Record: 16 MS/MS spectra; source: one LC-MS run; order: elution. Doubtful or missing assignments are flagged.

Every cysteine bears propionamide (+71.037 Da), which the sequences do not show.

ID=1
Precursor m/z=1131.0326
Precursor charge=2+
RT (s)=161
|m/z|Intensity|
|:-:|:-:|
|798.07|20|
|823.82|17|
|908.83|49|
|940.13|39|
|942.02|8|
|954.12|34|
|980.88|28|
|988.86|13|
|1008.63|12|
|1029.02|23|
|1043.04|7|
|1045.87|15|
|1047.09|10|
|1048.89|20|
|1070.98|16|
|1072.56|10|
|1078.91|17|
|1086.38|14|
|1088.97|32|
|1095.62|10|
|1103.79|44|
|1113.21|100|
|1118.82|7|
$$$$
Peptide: no peptide assigned

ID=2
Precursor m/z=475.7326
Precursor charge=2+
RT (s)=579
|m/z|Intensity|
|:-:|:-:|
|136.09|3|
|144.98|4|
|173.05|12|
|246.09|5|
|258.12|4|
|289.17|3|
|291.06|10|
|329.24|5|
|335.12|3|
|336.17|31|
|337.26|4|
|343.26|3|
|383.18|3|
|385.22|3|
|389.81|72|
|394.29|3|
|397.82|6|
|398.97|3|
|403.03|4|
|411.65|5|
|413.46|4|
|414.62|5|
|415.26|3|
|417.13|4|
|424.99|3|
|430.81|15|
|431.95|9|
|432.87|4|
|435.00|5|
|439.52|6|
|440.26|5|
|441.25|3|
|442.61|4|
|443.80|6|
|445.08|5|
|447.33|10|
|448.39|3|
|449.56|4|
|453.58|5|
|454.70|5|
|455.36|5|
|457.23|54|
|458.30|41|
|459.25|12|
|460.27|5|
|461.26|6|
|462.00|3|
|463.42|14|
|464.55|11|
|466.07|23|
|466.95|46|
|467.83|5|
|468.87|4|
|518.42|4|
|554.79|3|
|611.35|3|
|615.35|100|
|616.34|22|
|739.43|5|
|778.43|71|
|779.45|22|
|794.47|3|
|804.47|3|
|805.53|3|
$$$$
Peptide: TAYPQGGEK - favoured, 80% / something else - outside chance, 20%
Fragment matches:
ion	m/z
immonium Y	136.09
b2	173.05
y2-H2O	258.12
b3	336.17
y7²⁺	389.81
b4-H2O	415.26
prec-H2O²⁺	466.95
y6	615.35
y6 isotope	616.34
y7	778.43
y7 isotope	779.45
b8	804.47

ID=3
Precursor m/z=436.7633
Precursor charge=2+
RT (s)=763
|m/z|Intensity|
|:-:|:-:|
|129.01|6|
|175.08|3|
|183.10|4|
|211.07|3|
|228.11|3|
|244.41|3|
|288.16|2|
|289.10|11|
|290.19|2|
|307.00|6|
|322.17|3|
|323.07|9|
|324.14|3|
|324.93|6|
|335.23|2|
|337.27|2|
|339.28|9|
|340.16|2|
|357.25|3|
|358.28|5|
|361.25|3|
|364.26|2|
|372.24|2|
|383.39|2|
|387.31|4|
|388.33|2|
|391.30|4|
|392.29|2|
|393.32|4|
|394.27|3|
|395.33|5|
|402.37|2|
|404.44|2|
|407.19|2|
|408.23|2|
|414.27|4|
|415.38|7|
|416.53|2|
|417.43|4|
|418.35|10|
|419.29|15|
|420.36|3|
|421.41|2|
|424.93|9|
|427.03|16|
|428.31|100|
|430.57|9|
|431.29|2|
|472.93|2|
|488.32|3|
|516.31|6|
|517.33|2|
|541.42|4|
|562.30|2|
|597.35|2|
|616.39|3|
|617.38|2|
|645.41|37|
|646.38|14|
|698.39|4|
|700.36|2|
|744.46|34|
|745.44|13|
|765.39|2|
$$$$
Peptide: KVEEVIR - probable, 90%
Fragment matches:
ion	m/z
y1	175.08
b2	228.11
y2	288.16
y5²⁺	323.07
b3-H2O	339.28
b3	357.25
y3	387.31
y4	516.31
y4 isotope	517.33
y5	645.41
y5 isotope	646.38
b6	698.39
y6	744.46
y6 isotope	745.44

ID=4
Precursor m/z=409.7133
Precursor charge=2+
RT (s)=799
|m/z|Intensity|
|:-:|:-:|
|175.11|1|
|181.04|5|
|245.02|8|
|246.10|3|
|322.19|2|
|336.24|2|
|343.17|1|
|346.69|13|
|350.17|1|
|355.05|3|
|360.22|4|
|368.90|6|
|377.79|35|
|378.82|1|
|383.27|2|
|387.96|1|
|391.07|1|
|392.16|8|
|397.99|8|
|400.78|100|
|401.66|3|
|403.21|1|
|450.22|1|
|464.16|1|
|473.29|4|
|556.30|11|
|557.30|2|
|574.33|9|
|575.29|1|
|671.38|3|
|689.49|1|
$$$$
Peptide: no peptide assigned

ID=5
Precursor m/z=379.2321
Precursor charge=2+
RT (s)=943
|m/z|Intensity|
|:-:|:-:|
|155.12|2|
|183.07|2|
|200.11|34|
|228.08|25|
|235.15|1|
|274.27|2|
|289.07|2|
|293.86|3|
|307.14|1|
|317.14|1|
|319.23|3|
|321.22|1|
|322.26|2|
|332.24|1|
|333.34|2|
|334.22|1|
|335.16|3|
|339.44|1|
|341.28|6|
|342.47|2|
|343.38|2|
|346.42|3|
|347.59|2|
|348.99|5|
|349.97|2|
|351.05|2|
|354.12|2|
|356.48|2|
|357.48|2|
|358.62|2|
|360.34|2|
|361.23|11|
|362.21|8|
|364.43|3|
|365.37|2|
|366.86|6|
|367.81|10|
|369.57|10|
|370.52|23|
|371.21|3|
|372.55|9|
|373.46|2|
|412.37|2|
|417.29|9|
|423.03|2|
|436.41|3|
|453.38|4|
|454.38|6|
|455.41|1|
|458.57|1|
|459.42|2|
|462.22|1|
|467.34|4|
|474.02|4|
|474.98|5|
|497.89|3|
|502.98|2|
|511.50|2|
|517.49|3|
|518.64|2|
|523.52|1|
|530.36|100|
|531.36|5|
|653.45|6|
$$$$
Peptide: NILAAQK - outside chance, 25% / something else - favoured, 75%
Fragment matches:
ion	m/z
a2	200.11
b2	228.08
y6²⁺	322.26
b3	341.28
prec-H2O²⁺	370.52
y4	417.29
y5	530.36
y5 isotope	531.36

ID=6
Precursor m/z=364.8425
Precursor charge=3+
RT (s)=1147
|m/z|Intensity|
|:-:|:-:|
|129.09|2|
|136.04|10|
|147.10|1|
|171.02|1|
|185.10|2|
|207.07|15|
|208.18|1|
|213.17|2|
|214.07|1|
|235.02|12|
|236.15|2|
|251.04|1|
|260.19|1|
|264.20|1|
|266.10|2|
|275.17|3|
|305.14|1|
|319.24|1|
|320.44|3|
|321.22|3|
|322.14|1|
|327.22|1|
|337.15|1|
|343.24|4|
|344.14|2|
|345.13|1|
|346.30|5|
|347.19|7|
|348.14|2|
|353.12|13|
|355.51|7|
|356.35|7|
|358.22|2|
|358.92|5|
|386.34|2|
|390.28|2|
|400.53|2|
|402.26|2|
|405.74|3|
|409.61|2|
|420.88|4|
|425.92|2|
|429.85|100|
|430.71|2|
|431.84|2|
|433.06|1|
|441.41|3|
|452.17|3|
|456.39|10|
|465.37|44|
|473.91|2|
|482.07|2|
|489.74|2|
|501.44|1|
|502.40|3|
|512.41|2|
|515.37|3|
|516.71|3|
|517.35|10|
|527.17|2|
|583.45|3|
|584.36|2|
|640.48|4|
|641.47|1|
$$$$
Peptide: YASMLHDAGK - probable, 95%
Fragment matches:
ion	m/z
immonium Y	136.04
a2	207.07
b2	235.02
y3	275.17
y7²⁺	386.34
y8²⁺	429.85
y9-H2O²⁺	456.39
y9²⁺	465.37
y6	640.48
y6 isotope	641.47

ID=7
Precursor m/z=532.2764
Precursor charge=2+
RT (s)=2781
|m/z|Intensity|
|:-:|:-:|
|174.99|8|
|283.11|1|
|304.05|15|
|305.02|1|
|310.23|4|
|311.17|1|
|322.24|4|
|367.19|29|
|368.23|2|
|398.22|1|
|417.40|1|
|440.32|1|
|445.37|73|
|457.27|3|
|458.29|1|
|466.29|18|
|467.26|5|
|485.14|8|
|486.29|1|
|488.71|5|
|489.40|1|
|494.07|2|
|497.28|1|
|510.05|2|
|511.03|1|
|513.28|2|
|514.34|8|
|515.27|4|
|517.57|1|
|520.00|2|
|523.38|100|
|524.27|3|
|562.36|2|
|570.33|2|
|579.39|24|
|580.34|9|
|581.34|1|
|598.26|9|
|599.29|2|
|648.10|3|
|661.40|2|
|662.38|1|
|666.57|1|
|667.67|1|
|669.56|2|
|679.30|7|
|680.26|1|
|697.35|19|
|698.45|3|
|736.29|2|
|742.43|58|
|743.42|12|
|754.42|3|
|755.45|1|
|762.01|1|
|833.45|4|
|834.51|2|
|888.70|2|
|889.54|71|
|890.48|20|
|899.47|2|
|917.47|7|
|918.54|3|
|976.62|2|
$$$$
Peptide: no peptide assigned

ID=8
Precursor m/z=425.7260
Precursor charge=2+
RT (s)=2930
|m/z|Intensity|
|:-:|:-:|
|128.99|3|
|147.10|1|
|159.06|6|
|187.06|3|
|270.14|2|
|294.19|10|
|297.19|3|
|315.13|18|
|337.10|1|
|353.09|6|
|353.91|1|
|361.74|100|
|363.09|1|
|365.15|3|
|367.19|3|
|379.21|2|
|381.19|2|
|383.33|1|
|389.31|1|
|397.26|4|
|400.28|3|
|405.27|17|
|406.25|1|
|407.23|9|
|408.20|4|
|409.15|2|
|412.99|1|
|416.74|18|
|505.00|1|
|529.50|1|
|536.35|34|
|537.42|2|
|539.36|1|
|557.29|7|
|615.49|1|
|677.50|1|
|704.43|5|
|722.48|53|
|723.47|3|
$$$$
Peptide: GAWLEFK - probable, 85% / something else - outside chance, 15%
Fragment matches:
ion	m/z
b2	128.99
immonium W	159.06
y2	294.19
b3-H2O	297.19
b3	315.13
y5²⁺	361.74
y6²⁺	397.26
a4	400.28
y3-H2O	405.27
prec-H2O²⁺	416.74
y4	536.35
y4 isotope	537.42
b5	557.29
y5	722.48
y5 isotope	723.47

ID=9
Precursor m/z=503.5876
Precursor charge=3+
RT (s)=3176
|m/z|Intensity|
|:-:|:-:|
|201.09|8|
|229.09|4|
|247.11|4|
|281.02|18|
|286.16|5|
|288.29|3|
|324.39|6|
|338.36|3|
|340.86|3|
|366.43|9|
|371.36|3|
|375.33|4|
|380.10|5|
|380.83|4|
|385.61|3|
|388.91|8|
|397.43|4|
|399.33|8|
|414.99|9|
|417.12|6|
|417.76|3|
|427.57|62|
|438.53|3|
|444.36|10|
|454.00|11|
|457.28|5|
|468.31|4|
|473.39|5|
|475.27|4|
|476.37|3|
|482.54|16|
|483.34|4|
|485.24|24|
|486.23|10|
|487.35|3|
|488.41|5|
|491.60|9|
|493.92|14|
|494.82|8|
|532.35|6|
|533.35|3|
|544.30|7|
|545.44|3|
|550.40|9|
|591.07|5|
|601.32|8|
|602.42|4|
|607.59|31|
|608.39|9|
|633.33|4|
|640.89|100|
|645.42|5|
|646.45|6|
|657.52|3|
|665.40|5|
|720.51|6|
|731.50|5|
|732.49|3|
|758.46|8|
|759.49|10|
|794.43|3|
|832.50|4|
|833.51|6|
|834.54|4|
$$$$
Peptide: unidentified

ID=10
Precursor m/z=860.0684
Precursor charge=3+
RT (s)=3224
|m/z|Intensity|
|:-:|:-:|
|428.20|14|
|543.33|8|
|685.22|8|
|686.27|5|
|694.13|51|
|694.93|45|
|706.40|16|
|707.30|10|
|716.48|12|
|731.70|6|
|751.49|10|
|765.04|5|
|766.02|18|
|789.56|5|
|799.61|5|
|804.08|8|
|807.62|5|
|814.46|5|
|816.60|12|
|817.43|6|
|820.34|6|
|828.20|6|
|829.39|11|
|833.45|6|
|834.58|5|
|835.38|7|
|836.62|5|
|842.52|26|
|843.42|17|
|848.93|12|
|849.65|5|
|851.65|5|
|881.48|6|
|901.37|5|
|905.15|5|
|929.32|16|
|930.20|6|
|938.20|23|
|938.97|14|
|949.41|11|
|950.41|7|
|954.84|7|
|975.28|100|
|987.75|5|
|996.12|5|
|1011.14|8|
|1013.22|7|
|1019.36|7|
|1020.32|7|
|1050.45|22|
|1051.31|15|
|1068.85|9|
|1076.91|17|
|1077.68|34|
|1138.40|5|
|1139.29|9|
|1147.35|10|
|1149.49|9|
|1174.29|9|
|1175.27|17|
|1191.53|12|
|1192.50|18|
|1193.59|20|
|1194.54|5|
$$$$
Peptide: no confident match

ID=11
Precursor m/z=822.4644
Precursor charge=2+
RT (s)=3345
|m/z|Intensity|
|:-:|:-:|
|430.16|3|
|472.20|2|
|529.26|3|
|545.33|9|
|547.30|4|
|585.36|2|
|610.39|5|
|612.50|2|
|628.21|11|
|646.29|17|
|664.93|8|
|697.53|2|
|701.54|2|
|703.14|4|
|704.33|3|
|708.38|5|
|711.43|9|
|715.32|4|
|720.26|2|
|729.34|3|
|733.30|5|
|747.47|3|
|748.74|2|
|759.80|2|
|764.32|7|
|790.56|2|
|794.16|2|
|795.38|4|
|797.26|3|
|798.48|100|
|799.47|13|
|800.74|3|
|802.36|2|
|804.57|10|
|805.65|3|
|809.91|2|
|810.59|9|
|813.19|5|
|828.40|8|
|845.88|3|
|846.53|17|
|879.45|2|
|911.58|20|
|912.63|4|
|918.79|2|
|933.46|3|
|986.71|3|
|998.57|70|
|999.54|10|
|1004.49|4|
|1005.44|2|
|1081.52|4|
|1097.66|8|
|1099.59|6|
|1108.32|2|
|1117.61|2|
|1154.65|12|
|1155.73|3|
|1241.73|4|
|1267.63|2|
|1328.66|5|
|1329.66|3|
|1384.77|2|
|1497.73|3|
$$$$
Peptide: none found

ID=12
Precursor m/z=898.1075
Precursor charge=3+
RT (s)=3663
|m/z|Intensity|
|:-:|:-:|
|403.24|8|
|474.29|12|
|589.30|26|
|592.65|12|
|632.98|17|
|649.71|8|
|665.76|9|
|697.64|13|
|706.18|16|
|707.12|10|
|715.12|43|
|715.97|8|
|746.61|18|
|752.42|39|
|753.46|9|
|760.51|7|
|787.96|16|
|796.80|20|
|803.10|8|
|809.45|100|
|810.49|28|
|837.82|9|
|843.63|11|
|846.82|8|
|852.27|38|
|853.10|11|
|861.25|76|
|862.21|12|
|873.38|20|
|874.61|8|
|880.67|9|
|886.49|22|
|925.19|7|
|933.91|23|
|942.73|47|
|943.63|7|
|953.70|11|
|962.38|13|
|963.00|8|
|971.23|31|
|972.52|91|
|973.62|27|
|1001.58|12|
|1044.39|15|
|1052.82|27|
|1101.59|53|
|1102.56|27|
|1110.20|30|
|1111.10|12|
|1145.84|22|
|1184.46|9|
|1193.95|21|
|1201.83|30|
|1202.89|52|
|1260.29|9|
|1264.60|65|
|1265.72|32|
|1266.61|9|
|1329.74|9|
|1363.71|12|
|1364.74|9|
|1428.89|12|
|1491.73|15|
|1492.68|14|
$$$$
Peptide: unassigned

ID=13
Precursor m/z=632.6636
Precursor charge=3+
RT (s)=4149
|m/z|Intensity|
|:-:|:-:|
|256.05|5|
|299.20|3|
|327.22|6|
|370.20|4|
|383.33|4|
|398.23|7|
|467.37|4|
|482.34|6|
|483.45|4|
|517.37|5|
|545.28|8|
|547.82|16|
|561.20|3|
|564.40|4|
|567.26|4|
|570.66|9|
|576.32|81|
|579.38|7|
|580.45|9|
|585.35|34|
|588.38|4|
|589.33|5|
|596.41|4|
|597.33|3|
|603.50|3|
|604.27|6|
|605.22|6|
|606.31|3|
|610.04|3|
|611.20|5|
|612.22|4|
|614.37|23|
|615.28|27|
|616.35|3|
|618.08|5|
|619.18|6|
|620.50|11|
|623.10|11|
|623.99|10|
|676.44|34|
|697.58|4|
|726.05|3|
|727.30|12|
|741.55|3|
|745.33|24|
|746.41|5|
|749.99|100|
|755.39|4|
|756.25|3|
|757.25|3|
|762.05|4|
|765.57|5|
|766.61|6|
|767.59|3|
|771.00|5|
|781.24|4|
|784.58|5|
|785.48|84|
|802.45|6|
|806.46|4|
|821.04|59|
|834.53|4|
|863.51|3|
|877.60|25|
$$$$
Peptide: AALAAFSLGPAFFDDARR - probable, 90%
Fragment matches:
ion	m/z
b4	327.22
b5	398.23
b6	545.28
y9²⁺ or y15³⁺	547.82
y10²⁺	576.32
y16³⁺	585.35
b7-H2O or y5-H2O	614.37
y5-NH3	615.28
y5-NH3 isotope	616.35
y12²⁺	676.44
b8	745.33
b8 isotope	746.41
y13²⁺	749.99
y14²⁺	785.48
b9	802.45
y15²⁺	821.04
y16²⁺	877.60

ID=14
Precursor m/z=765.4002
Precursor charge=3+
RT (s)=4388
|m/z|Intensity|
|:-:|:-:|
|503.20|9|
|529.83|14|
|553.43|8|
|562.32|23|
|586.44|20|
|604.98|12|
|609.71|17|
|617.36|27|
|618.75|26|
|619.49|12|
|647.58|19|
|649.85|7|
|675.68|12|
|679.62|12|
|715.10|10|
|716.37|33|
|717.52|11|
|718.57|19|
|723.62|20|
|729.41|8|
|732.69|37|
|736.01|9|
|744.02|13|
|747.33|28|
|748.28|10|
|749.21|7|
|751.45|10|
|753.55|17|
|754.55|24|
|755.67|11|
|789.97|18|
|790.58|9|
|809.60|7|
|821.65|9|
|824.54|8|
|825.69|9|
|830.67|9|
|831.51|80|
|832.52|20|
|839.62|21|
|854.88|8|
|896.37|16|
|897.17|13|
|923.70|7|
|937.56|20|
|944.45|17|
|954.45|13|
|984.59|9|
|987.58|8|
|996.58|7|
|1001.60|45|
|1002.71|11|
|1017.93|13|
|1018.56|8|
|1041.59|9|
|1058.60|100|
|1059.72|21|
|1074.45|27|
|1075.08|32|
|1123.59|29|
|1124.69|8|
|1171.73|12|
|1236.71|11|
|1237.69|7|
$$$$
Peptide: no confident match

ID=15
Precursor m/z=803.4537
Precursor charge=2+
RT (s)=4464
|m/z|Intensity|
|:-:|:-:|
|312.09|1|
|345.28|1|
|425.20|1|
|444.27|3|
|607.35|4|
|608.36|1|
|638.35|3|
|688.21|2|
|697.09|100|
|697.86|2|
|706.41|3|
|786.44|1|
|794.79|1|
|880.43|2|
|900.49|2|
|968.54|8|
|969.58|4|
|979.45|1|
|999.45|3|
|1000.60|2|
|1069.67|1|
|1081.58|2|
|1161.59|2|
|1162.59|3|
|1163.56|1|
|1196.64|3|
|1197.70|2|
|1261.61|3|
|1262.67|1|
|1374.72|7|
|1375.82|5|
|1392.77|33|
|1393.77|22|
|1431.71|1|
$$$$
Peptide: none found

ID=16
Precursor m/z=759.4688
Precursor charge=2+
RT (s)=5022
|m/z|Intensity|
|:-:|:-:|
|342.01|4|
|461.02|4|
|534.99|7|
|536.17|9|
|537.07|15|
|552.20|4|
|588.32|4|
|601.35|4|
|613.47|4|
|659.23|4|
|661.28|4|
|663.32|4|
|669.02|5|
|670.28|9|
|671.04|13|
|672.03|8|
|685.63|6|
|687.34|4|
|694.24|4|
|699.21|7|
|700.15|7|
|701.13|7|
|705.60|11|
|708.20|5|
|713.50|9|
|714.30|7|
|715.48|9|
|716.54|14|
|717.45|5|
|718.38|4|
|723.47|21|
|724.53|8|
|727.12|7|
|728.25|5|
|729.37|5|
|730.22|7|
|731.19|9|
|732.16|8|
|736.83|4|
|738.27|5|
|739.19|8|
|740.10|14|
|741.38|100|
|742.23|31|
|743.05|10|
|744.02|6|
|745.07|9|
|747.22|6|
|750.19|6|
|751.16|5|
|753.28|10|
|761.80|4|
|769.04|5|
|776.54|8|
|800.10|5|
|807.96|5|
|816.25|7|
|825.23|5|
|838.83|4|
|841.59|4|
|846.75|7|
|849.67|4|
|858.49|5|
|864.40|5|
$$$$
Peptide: no reliable match

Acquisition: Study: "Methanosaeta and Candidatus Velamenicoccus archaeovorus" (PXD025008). The protein sample was treated with trypsin for digestion. Instrument used: LTQ Orbitrap Velos. Fragmentation used: CID. Fragment masses are of low resolution, good to about 0.5 m/z.